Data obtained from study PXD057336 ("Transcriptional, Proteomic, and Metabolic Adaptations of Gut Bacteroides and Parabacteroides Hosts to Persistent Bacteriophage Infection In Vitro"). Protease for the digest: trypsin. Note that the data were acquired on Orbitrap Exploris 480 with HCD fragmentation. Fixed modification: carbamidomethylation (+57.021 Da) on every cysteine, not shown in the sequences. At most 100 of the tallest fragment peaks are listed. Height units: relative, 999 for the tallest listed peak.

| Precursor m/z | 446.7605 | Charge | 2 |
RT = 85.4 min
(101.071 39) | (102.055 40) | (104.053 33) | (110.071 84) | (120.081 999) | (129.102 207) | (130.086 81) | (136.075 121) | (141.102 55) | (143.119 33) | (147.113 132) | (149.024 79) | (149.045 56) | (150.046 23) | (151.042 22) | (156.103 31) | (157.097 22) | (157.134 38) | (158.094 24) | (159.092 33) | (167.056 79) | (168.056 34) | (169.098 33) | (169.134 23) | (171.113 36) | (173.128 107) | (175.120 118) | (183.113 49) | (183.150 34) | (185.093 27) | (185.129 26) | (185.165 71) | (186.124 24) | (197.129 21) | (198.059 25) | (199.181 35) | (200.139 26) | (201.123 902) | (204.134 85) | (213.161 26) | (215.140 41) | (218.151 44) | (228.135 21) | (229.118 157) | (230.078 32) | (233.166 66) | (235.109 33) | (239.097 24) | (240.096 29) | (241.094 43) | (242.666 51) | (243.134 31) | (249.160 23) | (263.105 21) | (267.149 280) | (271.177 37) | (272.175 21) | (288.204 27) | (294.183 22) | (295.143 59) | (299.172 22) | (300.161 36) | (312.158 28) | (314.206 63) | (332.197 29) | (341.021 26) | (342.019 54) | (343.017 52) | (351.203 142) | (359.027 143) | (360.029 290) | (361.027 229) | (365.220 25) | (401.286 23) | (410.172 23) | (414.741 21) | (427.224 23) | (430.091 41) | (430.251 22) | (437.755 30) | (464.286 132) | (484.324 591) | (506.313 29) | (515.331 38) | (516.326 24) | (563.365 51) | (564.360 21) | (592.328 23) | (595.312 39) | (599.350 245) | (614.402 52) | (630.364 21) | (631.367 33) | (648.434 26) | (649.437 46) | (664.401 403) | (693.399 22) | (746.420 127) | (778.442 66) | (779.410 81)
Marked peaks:
| m/z | ion |
|---|---|
| 120.08 | F immonium |
| 129.10 | y1-H2O |
| 130.09 | y1-NH3 |
| 147.11 | y1 |
| 186.12 | y2-H2O |
| 201.12 | a2 |
| 204.13 | y2 |
| 229.12 | b2 |
| 312.16 | b3-H2O |
| 314.21 | internal ITV |
| 351.20 | y3 |
| 437.76 | precursor-H2O++ |
| 464.29 | y4 |
| 664.40 | y6 |
Potential peptides:
1. DITVLFGK	confident, 99%
PTMs: none
Backbone bonds with an ion: 5 of 7
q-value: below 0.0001
From protein: Kelch repeat protein (DWX27_11130, A0A412P959)
Position in protein: 153-160
Species: Bacteroides intestinalis
Observed mass: 891.506 Da
Order not fixed by the main ion series: D1-I2, T3-V4